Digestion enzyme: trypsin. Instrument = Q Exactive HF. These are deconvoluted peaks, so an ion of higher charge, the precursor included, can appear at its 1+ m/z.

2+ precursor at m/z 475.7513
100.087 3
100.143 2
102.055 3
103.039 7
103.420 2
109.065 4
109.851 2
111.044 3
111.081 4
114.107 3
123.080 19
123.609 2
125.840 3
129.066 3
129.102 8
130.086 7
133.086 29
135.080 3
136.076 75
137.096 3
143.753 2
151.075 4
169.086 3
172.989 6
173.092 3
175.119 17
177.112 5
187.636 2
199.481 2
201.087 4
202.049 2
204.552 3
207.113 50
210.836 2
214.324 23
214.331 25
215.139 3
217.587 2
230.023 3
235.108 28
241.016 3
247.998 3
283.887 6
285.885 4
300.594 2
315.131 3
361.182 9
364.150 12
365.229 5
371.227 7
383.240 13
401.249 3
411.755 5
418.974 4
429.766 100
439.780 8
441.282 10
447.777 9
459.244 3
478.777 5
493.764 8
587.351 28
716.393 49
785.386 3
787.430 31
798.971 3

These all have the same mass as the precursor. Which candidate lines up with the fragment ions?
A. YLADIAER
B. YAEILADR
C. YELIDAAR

Selected: B, YAEILADR.

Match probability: 99%
Assignments: y1 at 175.12; y3 at 361.18; y5 at 587.35; y6 at 716.39; y7 at 787.43; b2 at 235.11; b3 at 364.15; a2 at 207.11; int. AE-CO at 173.09; int. AE at 201.09; imm. E at 102.06; imm. Y at 136.08